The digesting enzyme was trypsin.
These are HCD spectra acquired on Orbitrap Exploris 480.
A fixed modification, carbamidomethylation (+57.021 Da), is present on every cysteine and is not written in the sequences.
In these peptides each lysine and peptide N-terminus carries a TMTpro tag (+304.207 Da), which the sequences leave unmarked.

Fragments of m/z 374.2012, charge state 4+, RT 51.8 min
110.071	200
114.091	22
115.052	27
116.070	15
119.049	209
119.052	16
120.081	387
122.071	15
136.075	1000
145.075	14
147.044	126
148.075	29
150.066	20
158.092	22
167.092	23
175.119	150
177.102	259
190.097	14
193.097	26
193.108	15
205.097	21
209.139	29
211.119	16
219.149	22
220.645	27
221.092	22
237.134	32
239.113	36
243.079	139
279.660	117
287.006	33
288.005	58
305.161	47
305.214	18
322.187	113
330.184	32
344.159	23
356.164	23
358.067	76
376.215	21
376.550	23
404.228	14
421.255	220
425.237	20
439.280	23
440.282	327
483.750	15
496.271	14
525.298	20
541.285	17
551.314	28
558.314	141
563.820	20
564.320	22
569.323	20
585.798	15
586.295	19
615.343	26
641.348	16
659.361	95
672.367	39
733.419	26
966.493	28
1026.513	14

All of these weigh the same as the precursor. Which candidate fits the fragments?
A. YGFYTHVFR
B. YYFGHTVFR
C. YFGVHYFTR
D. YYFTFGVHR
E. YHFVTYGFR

Choice A, YGFYTHVFR. Match counts for b and y ions: 10 for A, 6 for B, 5 for C, 3 for D and 3 for E.

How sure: confident
Identified fragments:
110.071  H immonium
120.081  F immonium
136.075  Y immonium
158.092  y1-NH3
175.119  y1
177.102  internal-GF-CO
205.097  internal-GF
209.139  internal-HV-CO
211.119  internal-TH-CO
237.134  internal-HV
239.113  internal-TH
279.660  y4(2+)
305.161  y2-NH3
305.214  whole tag
322.187  y2
330.184  y5(2+)
404.228  y3-NH3
421.255  y3
440.282  a1
525.298  b2
541.285  y4-NH3
558.314  y4
641.348  y5-H2O
659.361  y5
672.367  b3
1026.513  y8